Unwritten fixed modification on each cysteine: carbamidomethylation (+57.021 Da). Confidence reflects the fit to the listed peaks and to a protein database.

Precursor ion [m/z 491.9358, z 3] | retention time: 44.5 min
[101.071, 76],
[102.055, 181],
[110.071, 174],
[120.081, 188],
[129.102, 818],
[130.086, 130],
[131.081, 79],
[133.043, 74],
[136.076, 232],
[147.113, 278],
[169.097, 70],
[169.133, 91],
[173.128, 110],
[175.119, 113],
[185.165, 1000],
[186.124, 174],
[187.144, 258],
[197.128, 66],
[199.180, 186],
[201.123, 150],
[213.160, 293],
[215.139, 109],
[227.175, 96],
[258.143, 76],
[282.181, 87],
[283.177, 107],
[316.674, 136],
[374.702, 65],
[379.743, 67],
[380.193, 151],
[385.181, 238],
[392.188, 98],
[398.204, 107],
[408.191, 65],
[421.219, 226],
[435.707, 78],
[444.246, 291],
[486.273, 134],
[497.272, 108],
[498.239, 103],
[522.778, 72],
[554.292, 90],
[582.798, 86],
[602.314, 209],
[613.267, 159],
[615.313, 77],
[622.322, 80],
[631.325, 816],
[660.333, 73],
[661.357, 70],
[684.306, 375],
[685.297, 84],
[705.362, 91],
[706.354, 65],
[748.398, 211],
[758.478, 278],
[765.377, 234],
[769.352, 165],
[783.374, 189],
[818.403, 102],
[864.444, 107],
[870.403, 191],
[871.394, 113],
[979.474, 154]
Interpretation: LVPGKDVYGTPAEK, 0.99
Modified residues: none
Chemical formula: C67H108N16O21
Precursor error: -1.3 ppm
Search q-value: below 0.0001
Ions assigned: imm(E) at 102.055, y1-H2O at 129.102, y1-NH3 at 130.086, imm(Y) at 136.076, y1 at 147.113, a2 at 185.165, b2 at 213.160, y2-H2O at 258.143, internal PGK at 283.177, internal PGKD at 398.204, y12(3+) at 421.219, y4 at 444.246, internal PGKDV at 497.272, y10(2+) at 554.292, y11(2+) at 582.798, y6 at 602.314, y12-H2O(2+) at 622.322, y12(2+) at 631.325, internal PGKDVY at 660.333, y7 at 765.377, y8 at 864.444, y9 at 979.474

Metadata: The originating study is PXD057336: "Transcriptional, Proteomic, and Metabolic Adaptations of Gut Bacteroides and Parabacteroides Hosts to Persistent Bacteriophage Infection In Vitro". The protease used was trypsin. Tandem mass spectra were obtained on Orbitrap Exploris 480 by means of HCD fragmentation.